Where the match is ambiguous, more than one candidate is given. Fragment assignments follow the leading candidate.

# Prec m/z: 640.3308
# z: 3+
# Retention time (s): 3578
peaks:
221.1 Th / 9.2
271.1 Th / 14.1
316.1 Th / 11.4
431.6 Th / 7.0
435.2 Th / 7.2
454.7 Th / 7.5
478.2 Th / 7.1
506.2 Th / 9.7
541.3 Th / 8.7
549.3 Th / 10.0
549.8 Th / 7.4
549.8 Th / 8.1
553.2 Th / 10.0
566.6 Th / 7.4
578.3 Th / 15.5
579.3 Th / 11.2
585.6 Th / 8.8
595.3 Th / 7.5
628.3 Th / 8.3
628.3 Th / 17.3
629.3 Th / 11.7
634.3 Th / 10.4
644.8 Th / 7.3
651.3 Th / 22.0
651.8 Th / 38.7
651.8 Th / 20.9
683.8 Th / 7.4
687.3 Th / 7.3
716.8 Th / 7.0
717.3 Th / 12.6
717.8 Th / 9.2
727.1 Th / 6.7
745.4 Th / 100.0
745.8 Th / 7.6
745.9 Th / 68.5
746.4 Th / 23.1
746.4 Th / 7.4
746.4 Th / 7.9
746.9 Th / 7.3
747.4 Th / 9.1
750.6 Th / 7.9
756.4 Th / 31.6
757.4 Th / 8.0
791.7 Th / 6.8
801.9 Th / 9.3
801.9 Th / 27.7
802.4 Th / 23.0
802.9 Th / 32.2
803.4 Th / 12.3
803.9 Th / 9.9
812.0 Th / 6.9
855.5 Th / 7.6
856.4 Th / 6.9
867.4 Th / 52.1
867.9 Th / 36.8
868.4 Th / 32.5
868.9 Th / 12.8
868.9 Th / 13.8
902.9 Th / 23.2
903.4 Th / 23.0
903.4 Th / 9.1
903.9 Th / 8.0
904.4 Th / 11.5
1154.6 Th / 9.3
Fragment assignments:
y5: 541.3
y5^2: 271.1
y6 +S: 628.3
y7 +Q: 756.4
y8 +V: 855.5
y10^2 +LE: 549.3
y11 +G: 1154.6
y11^2: 578.3
y12^2 +F: 651.8
y13^2 +M: 717.3
y14^2 +G: 745.4
y15^2 +I: 801.9
y16^2 +M: 867.4
y17^2 +A: 902.9
b3 +LAM: 316.1
b7-H2O: 746.4
p-H2O^3: 634.3
y7 isotope: 757.4
Suggested sequence: LAMIGMFGLEVQSHVTGK with an M+1 precursor 0.70 or LAMNGMFGLEVQSHVTGK 0.20
More than one peptide fits the precursor and some of the fragments.

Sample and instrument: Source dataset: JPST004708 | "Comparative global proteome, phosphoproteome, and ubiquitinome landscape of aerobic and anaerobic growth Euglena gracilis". The specimen is from Euglena gracilis. Recorded for this sample: strain: NIES-48; material: cells; treatment: aerobic; medium: nitrogen-free modified Cramer-Myers medium pH 3.5; extract: K-epsilon-GG ubiquitin remnant peptide enrichment; method: timsTOF HT, 60 min gradient, DDA. Proteolysis was carried out with trypsin. Fragment tolerance: 0.5 m/z.